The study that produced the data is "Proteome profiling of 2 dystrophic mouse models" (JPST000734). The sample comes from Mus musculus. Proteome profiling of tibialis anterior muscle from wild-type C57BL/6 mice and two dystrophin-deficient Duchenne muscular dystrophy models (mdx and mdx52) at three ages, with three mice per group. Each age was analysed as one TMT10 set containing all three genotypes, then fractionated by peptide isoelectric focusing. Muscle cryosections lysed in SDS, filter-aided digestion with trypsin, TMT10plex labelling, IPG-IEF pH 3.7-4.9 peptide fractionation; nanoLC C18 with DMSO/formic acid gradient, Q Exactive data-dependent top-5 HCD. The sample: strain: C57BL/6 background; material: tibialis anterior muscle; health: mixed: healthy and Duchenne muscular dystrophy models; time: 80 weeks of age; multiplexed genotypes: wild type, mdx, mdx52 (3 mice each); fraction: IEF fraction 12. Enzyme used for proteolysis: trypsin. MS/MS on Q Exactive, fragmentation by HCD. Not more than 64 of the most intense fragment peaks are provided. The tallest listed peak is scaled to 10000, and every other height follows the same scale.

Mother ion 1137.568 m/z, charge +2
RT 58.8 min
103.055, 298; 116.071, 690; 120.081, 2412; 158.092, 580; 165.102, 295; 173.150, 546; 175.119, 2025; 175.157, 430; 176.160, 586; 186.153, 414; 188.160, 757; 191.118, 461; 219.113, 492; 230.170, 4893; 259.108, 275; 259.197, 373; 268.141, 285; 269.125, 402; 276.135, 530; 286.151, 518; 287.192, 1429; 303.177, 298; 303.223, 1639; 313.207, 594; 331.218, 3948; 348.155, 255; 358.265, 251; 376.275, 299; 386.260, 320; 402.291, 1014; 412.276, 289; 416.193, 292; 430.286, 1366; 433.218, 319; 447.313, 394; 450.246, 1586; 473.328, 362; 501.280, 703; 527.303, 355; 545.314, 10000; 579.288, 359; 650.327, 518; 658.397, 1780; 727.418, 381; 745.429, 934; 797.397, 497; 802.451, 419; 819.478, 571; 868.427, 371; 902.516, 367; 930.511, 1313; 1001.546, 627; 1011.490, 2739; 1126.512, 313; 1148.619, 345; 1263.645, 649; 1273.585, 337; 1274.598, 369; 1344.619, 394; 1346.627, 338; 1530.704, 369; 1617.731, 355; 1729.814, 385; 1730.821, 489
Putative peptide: [+229.1629]-TVDLSGQAFDE[+14.0157]AFAEFQR (prob. 0.90)
Mods: a TMT 6/10/11-plex tag on the N-terminus and methylation on E11
Explained intensity: 80%
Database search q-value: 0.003
Protein: Myomesin-1 (Myom1, Q62234)
Residues: 1525-1542
Precursor neutral mass: 2273.121 Da
Matched peaks: y1 +R (175.119), y2 +Q (303.177), y3 +F (450.246), y4 +E (579.288), y5 +A (650.327), y6 +F (797.397), y7 +A (868.427), y8 +E[+14.0157] (1011.490), y9 +D (1126.512), y10 +F (1273.585), y11 +A (1344.619), y15 (1729.814), b1 +[+229.1629]-T (331.218), b2 +V (430.286), b3 +D (545.314), b4 +L (658.397), b5 +S (745.429), b6 +G (802.451), b7 +Q (930.511), b8 +A (1001.546), b9 +F (1148.619), b10 +D (1263.645), y1-NH3 (158.092), y2-NH3 (286.151), y3-NH3 (433.218), b2-H2O (412.276), b3-H2O (527.303), b5-H2O (727.418), a1 (303.223), a2 (402.291), a7 (902.516), internal-AF-CO (191.118), internal-AF (219.113), internal-FQ (276.135), internal-FAE (348.155), imm F (120.081), intact tag (230.170), y10 iso1 (1274.598), y15 iso1 (1730.821)